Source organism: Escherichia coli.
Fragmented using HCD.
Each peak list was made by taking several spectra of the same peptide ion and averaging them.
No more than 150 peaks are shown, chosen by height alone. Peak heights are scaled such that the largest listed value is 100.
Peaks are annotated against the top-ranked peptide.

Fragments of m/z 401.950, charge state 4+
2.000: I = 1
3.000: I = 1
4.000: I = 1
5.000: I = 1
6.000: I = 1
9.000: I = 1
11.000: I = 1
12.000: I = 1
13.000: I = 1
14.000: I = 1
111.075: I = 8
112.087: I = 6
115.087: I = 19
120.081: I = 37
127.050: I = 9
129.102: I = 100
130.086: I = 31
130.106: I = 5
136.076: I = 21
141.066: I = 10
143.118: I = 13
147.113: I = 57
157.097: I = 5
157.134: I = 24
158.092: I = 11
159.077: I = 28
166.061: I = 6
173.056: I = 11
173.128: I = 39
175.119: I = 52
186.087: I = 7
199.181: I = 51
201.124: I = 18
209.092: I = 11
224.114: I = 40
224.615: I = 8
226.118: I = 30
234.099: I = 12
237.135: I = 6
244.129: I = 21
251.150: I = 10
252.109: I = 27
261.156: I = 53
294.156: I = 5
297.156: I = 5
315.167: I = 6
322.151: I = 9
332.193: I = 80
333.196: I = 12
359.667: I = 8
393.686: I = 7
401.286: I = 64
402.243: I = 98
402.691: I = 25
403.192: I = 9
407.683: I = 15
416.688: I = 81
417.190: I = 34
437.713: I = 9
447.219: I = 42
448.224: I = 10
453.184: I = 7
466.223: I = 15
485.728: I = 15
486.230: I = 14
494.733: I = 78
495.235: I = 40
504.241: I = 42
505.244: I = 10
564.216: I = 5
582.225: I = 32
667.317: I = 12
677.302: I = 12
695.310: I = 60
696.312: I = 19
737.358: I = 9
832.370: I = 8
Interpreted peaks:
m/z 129.102: y1-H2O
m/z 130.086: y1-NH3
m/z 130.106: y1-H2O M+1
m/z 147.113: y1
m/z 157.097: internal-VG
m/z 158.092: internal-AN-CO
m/z 173.056: internal-GN(+0.98)
m/z 186.087: internal-AN
m/z 224.114: y4²⁺
m/z 224.615: y4²⁺ M+1
m/z 234.099: b3-H2O
m/z 237.135: internal-HV
m/z 244.129: y2-NH3
m/z 251.150: internal-IH
m/z 252.109: b3
m/z 261.156: y2
m/z 294.156: internal-HVG
m/z 315.167: y3-NH3
m/z 332.193: y3
m/z 333.196: y3 M+1
m/z 407.683: b9-H2O²⁺
m/z 416.688: b9²⁺
m/z 417.190: b9²⁺ M+1
m/z 447.219: y4
m/z 448.224: y4 M+1
m/z 453.184: b6
m/z 466.223: b10²⁺
m/z 485.728: b11-H2O²⁺
m/z 486.230: b11-H2O²⁺ M+1
m/z 494.733: b11²⁺
m/z 495.235: b11²⁺ M+1
m/z 504.241: y5
m/z 505.244: y5 M+1
m/z 564.216: b7-H2O
m/z 582.225: b7
m/z 667.317: a8
m/z 677.302: b8-H2O
m/z 695.310: b8
m/z 696.312: b8 M+1
m/z 737.358: y15-NH3²⁺
m/z 832.370: b9
Possible sequences:
1. GGHSGGEIHVGLGN(+0.98)ANK (prob. 0.98)
Elemental formula: C66H105N23O24
Matched intensity: 63%
Backbone bonds with an ion: 12 of 16
From protein: Cytosol non-specific dipeptidase (pepD, P15288)
Residues: 213-229
Residues whose order the peaks leave open: G1-H3, S4-G6